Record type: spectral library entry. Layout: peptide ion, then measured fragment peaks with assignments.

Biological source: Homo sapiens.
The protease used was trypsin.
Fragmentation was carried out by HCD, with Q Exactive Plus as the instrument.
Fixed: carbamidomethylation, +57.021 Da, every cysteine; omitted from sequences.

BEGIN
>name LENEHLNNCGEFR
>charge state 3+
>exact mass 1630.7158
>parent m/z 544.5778
mass	Rel. Int.	ion
102.055	24	immonium E
110.071	100	immonium H
129.102	28
136.075	18
147.112	17
173.128	20
175.118	29	y1
201.124	13
204.134	20
215.138	53	a2
223.155	13	int. HL-CO
243.133	19	b2
244.165	17
251.149	28	int. HL
322.187	30	y2
330.165	12
332.176	19
363.200	20
370.199	12
381.150	15	int. NEH
437.249	11
508.252	22	y4
525.776	21
573.758	30	y9++
594.306	28
663.344	55
668.280	16	y5
674.344	12
695.299	14	y11++
725.394	14
750.815	13	y12-H2O++
751.306	12	y12-NH3++
758.882	22
759.808	14
782.318	15	y6
800.402	32
896.364	39	y7
913.488	22
1009.447	26	y8
1050.549	18
END
Confidence in the match: almost certain

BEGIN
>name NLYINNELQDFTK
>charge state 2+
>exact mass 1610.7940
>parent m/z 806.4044
mass	Rel. Int.	ion
110.072	28
120.081	66	immonium F
129.102	30	y1-H2O
130.086	9	y1-NH3
136.076	95	immonium Y
141.101	6
147.112	25	y1
155.118	9
159.092	18
169.097	6
169.133	7
175.119	33
183.113	18
183.149	7
185.165	6
200.139	100	a2
215.137	6
228.134	47	b2
229.092	6	int. NN
233.164	6
248.160	6	y2
249.160	24	int. LY-CO
277.154	6	int. LY
278.115	7
333.187	8
391.197	44	b3
395.228	6	y3
510.255	7	y4
638.316	8	y5
689.359	6
751.391	16	y6
757.384	9
989.528	6
994.472	7	y8
1091.494	8	y9-NH3
1108.527	34	y9
1221.598	26	y10
1334.983	6
1352.594	7
1384.667	22	y11
END
Confidence in the match: almost certain

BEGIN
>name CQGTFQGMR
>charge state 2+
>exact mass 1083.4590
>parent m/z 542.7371
mass	Rel. Int.	ion
101.071	7	immonium Q
102.001	9
110.072	22
116.017	8
120.081	17	immonium F
129.066	5
129.103	10
130.087	6
133.043	42	a1
136.076	12
144.011	10
147.113	7
161.038	10
173.128	8
175.119	22	y1
178.064	58
181.061	15
183.077	5
198.087	8
200.103	6
271.086	5	b2-H2O
272.070	12	b2-NH3
289.097	18	b2
346.117	6	b3
363.180	23	y3
453.717	6	y8-H2O++
474.213	8	y4-NH3
491.239	21	y4
525.215	6
533.730	10	parent-H2O++
638.308	28	y5
639.304	5
739.356	16	y6
778.365	8	y7-H2O
779.348	5	y7-NH3
796.376	100	y7
883.424	6
884.425	9
907.410	19	y8-NH3
924.434	8	y8
END
Confidence in the match: almost certain

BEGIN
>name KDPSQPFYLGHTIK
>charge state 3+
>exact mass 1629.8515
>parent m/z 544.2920
mass	Rel. Int.	ion
101.071	24	immonium Q
110.072	31	immonium H
120.081	39	immonium F
129.102	73	y1-H2O
130.086	18	y1-NH3
131.118	19
136.076	100	immonium Y
147.113	23	y1
175.119	24
217.133	52	int. PF-CO
226.118	16	b2-H2O
244.128	17	b2
245.128	19	int. PF
250.119	15
269.634	13	b5-H2O++
274.122	16
295.139	18	int. PSQ-H2O
296.134	14	int. GHT
313.150	17	int. PSQ
343.205	12
361.244	12	y3
391.208	11
427.230	10
428.221	10
445.239	14
498.305	12	y4
513.315	21
535.286	11
536.302	14
539.245	26	b5-NH3
555.326	54	y5
556.269	90	b5
628.338	16
668.409	45	y6
727.412	11
800.391	18	b7
814.443	41	y7-NH3
831.471	63	y7
978.538	16	y8
1075.594	33	y9
END
Confidence in the match: almost certain